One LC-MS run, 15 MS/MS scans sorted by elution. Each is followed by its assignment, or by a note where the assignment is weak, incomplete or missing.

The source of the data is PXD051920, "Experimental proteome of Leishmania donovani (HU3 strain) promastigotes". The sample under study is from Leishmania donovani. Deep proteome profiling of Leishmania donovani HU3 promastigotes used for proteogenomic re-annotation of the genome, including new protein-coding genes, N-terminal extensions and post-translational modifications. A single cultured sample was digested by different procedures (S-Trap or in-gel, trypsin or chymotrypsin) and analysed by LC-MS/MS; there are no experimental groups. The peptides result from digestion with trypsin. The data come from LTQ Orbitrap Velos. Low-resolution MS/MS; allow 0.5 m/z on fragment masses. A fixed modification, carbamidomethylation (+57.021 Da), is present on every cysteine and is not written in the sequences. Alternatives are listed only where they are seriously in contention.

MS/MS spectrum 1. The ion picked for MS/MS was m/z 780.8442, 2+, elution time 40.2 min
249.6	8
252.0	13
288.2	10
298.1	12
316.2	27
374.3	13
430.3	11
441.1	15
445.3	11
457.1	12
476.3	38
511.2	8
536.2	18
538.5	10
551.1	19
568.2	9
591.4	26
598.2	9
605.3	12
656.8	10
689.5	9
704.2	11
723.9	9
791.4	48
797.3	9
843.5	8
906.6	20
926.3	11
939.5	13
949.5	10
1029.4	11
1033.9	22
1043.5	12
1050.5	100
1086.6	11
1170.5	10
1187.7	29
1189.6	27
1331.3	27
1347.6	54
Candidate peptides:
- NVCHGSDSVESAE(+14.02)R | 65%
- NVCHGSDSVE(+14.02)SAER | 20%
- none of these | 15%
Positional isomers that this scan does not fully resolve.
Peaks accounted for under the best match: {"b3+": 374.3, "y4+": 476.3, "b4+": 511.2, "b5+": 568.2, "y5+": 605.3, "y13++": 723.9, "y7+": 791.4, "y8+": 906.6, "b9-NH3+": 939.5, "y10+": 1050.5, "y11+": 1187.7, "y12+": 1347.6}

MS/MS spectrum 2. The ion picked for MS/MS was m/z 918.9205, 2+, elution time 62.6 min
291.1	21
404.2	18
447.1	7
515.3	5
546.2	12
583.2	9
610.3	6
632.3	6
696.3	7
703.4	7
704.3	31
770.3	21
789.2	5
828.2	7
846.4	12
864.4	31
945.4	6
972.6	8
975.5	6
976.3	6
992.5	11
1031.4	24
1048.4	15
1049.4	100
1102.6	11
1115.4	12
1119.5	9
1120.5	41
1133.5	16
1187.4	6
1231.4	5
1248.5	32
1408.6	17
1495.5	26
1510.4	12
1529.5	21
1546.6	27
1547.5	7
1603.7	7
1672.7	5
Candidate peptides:
- EIVSCQAGQCGN(+0.98)QIGSK | 50%
- EIVSCQAGQCGNQ(+0.98)IGSK | 45%
Positional isomers that this scan does not fully resolve.
Peaks accounted for under the best match: {"y3+": 291.1, "y4+": 404.2, "y5-NH3+": 515.3, "y7+": 704.3, "b7-H2O+": 770.3, "b8-NH3+": 828.2, "y8-H2O+": 846.4, "y8+": 864.4, "a9+": 945.4, "y9-NH3+": 975.5, "y9+": 992.5, "y10-H2O+": 1031.4, "y10+": 1049.4, "b10-H2O+": 1115.4, "y11+": 1120.5, "b10+": 1133.5, "y12-NH3+": 1231.4, "y12+": 1248.5, "y13+": 1408.6, "y14+": 1495.5, "b14-NH3+": 1529.5, "b14+": 1546.6, "b14+ isotope": 1547.5, "b15+": 1603.7, "b16-H2O+": 1672.7}

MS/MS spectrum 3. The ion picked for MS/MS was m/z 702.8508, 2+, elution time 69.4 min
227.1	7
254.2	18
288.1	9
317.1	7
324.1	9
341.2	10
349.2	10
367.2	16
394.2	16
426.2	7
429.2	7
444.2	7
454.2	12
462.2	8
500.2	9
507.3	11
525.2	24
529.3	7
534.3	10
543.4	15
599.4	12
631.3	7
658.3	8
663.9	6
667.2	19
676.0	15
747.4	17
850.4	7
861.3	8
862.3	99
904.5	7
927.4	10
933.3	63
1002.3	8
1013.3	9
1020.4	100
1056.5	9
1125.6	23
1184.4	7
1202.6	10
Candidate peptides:
- VATISAN(+0.98)GDEEIGK | 90%
Peaks accounted for: {"b3-H2O+": 254.2, "y3+": 317.1, "b4-H2O+": 367.2, "y4-NH3+": 429.2, "a5+": 444.2, "b5-H2O+": 454.2, "b6-H2O+": 525.2, "b6+": 543.4, "b7+": 658.3, "y7+": 747.4, "y8+": 862.3, "y9+": 933.3, "y10+": 1020.4, "b12-NH3+": 1184.4}

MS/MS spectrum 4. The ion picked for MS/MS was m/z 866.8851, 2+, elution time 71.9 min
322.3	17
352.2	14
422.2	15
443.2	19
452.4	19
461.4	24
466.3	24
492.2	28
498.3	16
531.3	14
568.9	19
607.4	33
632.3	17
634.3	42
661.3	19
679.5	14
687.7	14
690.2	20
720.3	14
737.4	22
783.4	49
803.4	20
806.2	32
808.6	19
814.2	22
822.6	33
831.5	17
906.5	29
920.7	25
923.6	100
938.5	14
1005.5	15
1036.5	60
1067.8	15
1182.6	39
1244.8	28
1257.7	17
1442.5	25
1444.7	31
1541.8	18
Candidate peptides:
- ATNGDTHLGGE(+14.02)DFDNR | 30%
- none of these | 70%
Peaks accounted for: {"b7-H2O+": 679.5, "y15-H2O++": 822.6, "y15++": 831.5, "b10-H2O+ or y8-NH3+": 906.5, "y8+": 923.6, "y9+": 1036.5, "b11+": 1067.8, "b12+": 1182.6, "y11-NH3+": 1257.7, "b14+": 1444.7}

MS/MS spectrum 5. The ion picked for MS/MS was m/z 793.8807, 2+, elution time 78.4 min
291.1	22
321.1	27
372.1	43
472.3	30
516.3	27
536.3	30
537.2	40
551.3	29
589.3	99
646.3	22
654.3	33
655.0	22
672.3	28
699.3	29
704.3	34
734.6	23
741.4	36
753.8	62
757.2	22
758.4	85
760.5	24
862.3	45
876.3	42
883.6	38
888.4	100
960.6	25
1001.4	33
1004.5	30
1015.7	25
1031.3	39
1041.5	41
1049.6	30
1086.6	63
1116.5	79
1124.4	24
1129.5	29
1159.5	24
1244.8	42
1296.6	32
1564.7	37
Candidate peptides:
- NEQVDIIAN(+0.98)DQGNR | 85%
- NEQVDIIANDQGN(+0.98)R | 10%
- NEQVDIIANDQ(+0.98)GNR | 5%
Positional isomers that this scan does not fully resolve.
Peaks accounted for under the best match: {"b3+": 372.1, "y5+": 589.3, "y12++": 672.3, "b6+": 699.3, "y6+": 704.3, "b8+": 883.6, "y8+": 888.4, "y9+": 1001.4, "y10+": 1116.5}

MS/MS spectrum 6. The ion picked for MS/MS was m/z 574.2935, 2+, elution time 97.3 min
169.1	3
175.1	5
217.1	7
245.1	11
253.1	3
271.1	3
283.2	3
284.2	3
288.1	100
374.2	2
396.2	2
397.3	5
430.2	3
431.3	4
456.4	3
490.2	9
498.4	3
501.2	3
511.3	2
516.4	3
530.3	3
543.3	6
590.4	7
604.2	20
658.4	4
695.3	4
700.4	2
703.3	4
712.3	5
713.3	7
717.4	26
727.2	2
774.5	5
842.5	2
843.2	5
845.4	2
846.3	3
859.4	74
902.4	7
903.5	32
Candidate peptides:
- FPGQ(+0.98)LNSDLR | 95%
Peaks accounted for: {"y1+": 175.1, "a2+": 217.1, "b2+": 245.1, "y2-NH3+": 271.1, "b3-H2O+": 284.2, "y2+": 288.1, "b4+": 431.3, "y4+": 490.2, "y5+": 604.2, "b6+": 658.4, "y6-NH3+": 700.4, "y6+": 717.4, "b7-H2O+": 727.2, "b8-H2O+": 842.5, "b8-NH3+": 843.2, "y7+": 846.3, "y8+": 903.5}

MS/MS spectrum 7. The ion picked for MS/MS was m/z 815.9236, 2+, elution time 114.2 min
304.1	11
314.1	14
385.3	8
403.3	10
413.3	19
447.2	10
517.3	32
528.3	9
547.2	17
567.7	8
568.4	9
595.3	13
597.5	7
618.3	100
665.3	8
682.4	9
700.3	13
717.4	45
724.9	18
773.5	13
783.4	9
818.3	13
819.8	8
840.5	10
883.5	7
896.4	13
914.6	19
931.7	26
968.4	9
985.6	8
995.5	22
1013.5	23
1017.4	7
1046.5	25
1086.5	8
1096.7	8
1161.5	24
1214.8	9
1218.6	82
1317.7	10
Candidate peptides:
- AQ(+0.98)IVGDDLTVTNVER | 95%
Peaks accounted for: {"y2+": 304.1, "b3+": 314.1, "y3+": 403.3, "b4+": 413.3, "y4+": 517.3, "b6-NH3+": 568.4, "y5+": 618.3, "b7-H2O+": 682.4, "b7+": 700.3, "y6+": 717.4, "b9-H2O+": 896.4, "b9+ or y8-NH3+": 914.6, "y8+": 931.7, "b10-H2O+": 995.5, "b10+": 1013.5, "y9+": 1046.5, "a11+": 1086.5, "b11-H2O+": 1096.7, "y10+": 1161.5, "y11+": 1218.6, "y12+": 1317.7}

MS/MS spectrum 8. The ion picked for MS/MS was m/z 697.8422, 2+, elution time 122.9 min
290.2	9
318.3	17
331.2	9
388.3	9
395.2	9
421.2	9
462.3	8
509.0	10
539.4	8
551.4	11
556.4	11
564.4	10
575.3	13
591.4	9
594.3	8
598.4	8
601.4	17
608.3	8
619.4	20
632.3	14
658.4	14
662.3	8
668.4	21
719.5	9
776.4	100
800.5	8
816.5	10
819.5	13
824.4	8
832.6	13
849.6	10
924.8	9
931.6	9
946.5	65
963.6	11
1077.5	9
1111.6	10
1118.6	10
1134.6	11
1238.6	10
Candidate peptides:
- FLGMGISGGE(+14.02)EGAR | 25%
- FLGMGISGGEE(+14.02)GAR | 10%
- none of these | 65%
Positional isomers that this scan does not fully resolve.
Peaks accounted for under the best match: {"a3+": 290.2, "b3+": 318.3, "a4+": 421.2, "y11++": 539.4, "y5+": 575.3, "a6+": 591.4, "b6-H2O+": 601.4, "b6+": 619.4, "y6+": 632.3, "y8+": 776.4, "y10+": 946.5, "b10+": 963.6, "y11+": 1077.5, "y12+": 1134.6}

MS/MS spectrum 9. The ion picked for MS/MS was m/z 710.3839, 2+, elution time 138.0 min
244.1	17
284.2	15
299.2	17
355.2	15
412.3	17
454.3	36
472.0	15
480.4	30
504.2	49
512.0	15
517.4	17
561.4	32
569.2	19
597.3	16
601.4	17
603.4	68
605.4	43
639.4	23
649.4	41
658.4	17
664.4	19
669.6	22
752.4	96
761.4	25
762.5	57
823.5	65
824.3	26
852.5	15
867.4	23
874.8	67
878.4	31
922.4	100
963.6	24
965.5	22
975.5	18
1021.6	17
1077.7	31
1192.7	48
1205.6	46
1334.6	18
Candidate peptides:
- ITPSVVAFTDAE(+14.02)R | 75%
- ITPSVVAFTD(+14.02)AER | 10%
- none of these | 15%
Positional isomers that this scan does not fully resolve.
Peaks accounted for under the best match: {"a3+": 284.2, "y7++": 412.3, "b5-H2O+": 480.4, "y4+": 504.2, "b6+": 597.3, "y11++": 603.4, "y5+": 605.4, "y6+": 752.4, "y7+": 823.5, "y8+": 922.4, "y9+": 1021.6, "y11+": 1205.6}

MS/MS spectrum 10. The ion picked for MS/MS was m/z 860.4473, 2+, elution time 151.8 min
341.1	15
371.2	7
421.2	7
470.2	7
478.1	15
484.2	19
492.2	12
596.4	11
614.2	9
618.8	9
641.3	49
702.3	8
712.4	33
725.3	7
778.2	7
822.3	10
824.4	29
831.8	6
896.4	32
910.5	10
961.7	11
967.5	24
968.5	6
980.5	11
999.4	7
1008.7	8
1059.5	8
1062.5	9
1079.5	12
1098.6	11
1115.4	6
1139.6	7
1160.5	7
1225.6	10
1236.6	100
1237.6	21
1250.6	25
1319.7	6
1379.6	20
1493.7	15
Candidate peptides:
- IINE(+14.02)PTAAAIAYGMDR | 90%
Peaks accounted for: {"b3+": 341.1, "y3+": 421.2, "y4+": 478.1, "b4+": 484.2, "y12++": 618.8, "y5+": 641.3, "y6+": 712.4, "a7+": 725.3, "b8+": 824.4, "y8+": 896.4, "y9+": 967.5, "y9+ isotope": 968.5, "b10+": 1008.7, "b11-NH3+": 1062.5, "b11+": 1079.5, "y11+": 1139.6, "b12-NH3+": 1225.6, "y12+": 1236.6, "y12+ isotope": 1237.6, "y13+": 1379.6, "y14+": 1493.7}

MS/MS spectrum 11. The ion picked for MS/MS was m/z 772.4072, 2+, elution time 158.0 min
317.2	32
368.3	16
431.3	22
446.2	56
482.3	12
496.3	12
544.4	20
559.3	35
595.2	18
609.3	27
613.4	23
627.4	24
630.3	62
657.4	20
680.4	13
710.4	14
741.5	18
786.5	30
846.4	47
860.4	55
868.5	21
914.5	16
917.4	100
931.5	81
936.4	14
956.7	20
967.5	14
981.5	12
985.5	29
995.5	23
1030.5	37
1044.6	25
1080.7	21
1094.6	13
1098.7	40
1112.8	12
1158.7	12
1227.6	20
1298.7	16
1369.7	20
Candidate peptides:
- ELE(+14.02)QIASEALEAAR | 45%
- E(+14.02)LEQIASEALEAAR | 45%
Positional isomers that this scan does not fully resolve.
Peaks accounted for under the best match: {"y3+": 317.2, "b3-H2O+": 368.3, "y4+": 446.2, "b4-H2O+": 496.3, "y5+": 559.3, "b5-H2O+": 609.3, "y6-NH3+": 613.4, "b5+": 627.4, "y6+": 630.3, "b6-H2O+": 680.4, "y8+": 846.4, "b8+": 914.5, "y9+": 917.4, "b9-H2O+": 967.5, "b9+": 985.5, "y10+": 1030.5, "b10+": 1098.7, "y11+": 1158.7, "b11+": 1227.6, "b12+": 1298.7, "b13+": 1369.7}

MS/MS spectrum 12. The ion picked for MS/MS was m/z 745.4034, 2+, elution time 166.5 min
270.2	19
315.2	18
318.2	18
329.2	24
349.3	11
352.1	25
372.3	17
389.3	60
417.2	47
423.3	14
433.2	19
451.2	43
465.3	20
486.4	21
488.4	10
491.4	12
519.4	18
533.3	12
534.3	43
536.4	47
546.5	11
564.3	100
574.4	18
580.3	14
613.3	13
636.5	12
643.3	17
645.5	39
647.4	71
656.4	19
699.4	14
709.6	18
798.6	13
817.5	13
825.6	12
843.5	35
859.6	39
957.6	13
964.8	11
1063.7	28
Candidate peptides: no confident match

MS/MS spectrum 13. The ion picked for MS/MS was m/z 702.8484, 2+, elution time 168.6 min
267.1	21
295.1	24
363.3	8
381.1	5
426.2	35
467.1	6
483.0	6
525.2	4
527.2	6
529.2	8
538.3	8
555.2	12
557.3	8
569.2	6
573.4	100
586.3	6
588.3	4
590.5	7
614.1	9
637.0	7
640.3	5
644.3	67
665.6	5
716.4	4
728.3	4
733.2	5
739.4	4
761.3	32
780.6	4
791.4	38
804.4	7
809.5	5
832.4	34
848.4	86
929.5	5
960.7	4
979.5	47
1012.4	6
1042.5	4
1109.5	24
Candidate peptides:
- FFMMGFAPLTSR | 99%
Peaks accounted for: {"a2+": 267.1, "b2+": 295.1, "y3+": 363.3, "b3+": 426.2, "a4+": 529.2, "y5-H2O+": 555.2, "b4+": 557.3, "y5+": 573.4, "a5+": 586.3, "b5+": 614.1, "y6+": 644.3, "a6+": 733.2, "b6+": 761.3, "y7+": 791.4, "a7+": 804.4, "b7+": 832.4, "y8+": 848.4, "b8+": 929.5, "y9+": 979.5, "b9+": 1042.5}

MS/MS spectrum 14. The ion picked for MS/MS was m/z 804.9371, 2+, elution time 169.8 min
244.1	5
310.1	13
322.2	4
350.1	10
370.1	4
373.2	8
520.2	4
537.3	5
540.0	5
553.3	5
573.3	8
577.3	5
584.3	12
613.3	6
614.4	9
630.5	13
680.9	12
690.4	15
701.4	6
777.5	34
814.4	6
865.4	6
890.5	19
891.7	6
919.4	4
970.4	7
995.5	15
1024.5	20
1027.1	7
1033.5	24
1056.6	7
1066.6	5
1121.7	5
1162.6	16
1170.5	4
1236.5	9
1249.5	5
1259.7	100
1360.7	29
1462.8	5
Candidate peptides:
- TFTPEE(+14.02)ISSMVLLK | 80%
- TFTPE(+14.02)EISSMVLLK | 10%
Positional isomers that this scan does not fully resolve.
Peaks accounted for under the best match: {"a3+": 322.2, "b3+": 350.1, "y3+": 373.2, "y11++": 630.5, "y12++": 680.9, "y6+": 690.4, "b6-H2O+": 701.4, "y7+": 777.5, "b7-H2O+": 814.4, "y8+": 890.5, "y8+ isotope": 891.7, "b8+": 919.4, "y9+": 1033.5, "y10+": 1162.6, "b11+": 1236.5, "y11+": 1259.7, "y12+": 1360.7, "b13+": 1462.8}

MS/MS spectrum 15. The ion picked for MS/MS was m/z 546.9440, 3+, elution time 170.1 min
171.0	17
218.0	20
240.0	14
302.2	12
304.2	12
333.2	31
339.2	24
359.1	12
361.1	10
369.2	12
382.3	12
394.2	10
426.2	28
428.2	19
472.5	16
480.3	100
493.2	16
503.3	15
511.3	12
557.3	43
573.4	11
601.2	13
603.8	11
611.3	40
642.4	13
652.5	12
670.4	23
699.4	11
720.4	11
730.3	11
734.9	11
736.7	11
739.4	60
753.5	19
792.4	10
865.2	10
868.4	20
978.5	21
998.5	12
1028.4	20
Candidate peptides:
- GLSVAELTQ(+0.98)QMFDAK | 90%
- GLSVAELTQQ(+0.98)MFDAK | 10%
Positional isomers that this scan does not fully resolve.
Peaks accounted for under the best match: {"b2+": 171.0, "y2+": 218.0, "y3+": 333.2, "b4-H2O+": 339.2, "b5+": 428.2, "y4+": 480.3, "b6+": 557.3, "y5+": 611.3, "b7+": 670.4, "y13++": 734.9, "y6+": 739.4, "b8-H2O+": 753.5, "y7+": 868.4, "b10+": 1028.4}